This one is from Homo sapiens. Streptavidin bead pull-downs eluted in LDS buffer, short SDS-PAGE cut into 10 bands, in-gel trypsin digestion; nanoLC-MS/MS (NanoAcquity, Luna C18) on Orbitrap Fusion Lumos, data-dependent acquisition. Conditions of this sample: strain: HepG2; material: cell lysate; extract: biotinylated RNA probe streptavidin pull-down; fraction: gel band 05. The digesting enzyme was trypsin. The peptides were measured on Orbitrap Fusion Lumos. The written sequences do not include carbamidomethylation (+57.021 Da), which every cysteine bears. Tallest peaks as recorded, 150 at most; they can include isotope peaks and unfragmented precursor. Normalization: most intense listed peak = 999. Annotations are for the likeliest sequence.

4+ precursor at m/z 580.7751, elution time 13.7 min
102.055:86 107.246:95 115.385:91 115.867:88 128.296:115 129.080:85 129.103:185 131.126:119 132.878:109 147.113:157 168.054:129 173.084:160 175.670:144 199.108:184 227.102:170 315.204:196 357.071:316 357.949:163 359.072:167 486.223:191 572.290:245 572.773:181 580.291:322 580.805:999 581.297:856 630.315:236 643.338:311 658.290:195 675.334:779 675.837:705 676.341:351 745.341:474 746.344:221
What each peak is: 147.113 -> y1, 315.204 -> y3, 630.315 -> y6, 745.341 -> y7, 486.223 -> y9(2+), 675.334 -> b12(2+), 129.103 -> y1-H2O, 102.055 -> imm(E), 675.837 -> b12(2+) M+1, 676.341 -> b12(2+) M+2, 746.344 -> y7 M+1
Proposed peptide: KM(ox)KLPEHPEGGEPEDDEAPAK
P(correct): 0.90
Modifications: oxidation on M2; Monoisotopic mass: 2319.0689 Da; Precursor error: +1.0 ppm; Bond coverage: 5 of 20; Protein: Cell growth-regulating nucleolar protein (LYAR, Q9NX58); Location: 286-306; Taxon: Homo sapiens; Observed mass: 2319.071 Da